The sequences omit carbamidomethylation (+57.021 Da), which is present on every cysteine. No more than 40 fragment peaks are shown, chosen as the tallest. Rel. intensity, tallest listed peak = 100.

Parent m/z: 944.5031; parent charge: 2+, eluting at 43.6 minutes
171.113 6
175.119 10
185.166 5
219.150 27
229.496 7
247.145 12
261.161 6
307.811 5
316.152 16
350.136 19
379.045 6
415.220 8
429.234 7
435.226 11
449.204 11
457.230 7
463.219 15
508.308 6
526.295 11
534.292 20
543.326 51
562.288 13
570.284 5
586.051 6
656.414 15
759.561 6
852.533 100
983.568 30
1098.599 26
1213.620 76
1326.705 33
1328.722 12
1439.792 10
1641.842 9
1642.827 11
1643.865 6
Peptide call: VFSDLIDDMPVLPTGIR [99%]
Chemical formula: C85H138N20O26S; Monoisotopic mass: 1886.9812 Da; Share of listed intensity explained: 84%; Cleavages seen: 10 of 16; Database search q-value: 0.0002
Assignments: y_8 852.533; y_11 1213.620; y_5 543.326; y_12 1326.705; y_9 983.568; a_2 219.150; y_10 1098.599; a_5 534.292; FSD internal 350.136; SDL internal 316.152; FSDL internal 463.219; y_6 656.414; b_5 562.288; b_2 247.145; b_4 449.204; y_5-NH3 526.295; y_1 175.119; y_13 1439.792; y_15 1641.842; SDLI internal 429.234; DLID internal 457.230; GI internal 171.113

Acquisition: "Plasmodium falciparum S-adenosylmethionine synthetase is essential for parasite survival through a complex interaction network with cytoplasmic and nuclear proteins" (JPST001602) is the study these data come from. Recorded for this sample: organism: Plasmodium falciparum; strain: NF54; extract: streptavidin pull-down of biotinylated proteins; method: nanoLC-MS/MS Orbitrap Exploris 480 DDA positive mode. Protease used: trypsin. Note that fragmentation was by HCD.